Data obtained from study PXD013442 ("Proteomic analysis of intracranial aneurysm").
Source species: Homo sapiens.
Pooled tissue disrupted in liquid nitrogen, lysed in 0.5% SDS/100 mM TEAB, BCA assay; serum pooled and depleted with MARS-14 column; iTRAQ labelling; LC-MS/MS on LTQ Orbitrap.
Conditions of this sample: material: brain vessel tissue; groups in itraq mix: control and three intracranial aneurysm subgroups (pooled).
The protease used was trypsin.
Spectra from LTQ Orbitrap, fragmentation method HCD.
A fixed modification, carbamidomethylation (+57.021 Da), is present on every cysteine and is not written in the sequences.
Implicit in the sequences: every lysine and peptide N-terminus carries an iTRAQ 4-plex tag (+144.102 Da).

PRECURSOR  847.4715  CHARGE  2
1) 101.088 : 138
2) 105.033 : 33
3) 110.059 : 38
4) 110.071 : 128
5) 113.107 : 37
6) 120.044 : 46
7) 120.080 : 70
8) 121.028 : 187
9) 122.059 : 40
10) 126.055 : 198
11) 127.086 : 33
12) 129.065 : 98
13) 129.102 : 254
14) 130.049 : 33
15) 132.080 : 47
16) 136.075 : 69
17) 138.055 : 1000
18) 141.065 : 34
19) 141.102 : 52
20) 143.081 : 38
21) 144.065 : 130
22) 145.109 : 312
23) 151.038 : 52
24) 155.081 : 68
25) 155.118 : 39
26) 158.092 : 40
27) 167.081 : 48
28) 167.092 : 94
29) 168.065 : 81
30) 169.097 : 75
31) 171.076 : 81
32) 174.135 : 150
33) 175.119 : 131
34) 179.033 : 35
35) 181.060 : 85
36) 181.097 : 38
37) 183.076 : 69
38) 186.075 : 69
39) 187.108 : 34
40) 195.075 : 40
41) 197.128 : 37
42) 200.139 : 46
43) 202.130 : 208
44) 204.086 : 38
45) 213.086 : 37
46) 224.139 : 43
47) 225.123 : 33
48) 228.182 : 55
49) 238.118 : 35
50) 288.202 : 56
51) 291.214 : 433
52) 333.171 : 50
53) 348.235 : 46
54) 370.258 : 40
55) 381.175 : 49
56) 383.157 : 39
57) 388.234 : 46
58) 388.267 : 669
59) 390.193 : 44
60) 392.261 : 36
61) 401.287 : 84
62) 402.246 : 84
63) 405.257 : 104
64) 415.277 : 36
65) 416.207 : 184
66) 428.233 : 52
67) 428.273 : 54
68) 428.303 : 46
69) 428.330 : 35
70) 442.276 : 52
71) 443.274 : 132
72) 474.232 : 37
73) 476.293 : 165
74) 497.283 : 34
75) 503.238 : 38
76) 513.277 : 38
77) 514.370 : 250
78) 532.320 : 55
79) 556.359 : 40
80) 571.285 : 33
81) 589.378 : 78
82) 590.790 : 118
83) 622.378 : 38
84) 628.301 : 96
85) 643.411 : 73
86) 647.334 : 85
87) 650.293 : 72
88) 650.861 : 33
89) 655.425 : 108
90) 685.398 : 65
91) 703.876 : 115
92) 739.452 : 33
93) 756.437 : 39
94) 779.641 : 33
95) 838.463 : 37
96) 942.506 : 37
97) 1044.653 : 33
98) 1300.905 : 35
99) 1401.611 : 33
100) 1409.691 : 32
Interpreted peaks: y1+ at 175.119, y2+ at 288.202, y3+ at 401.287, y4+ at 514.370, y5+ at 643.411, y7+ at 1044.653, b1+ at 202.130, b2+ at 333.171, b5+ at 650.293, b8++ at 590.790, b9++ at 647.334, b10++ at 703.876, y1-NH3+ at 158.092, b3-H2O+ at 416.207, b4-H2O+ at 503.238, a1+ at 174.135, prec-H2O++ at 838.463, tag ion at 145.109
Suggested sequence: GMTSEEKEILIR, probability 0.99
PTMs: only the fixed ones; Elemental formula: C67[13C]6H128N18[15N]2O23S; Monoisotopic mass: 1692.9324 Da; Backbone bonds with an ion: 8 of 11; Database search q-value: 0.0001; Order not shown by the fragments: T3-E5, E6-K7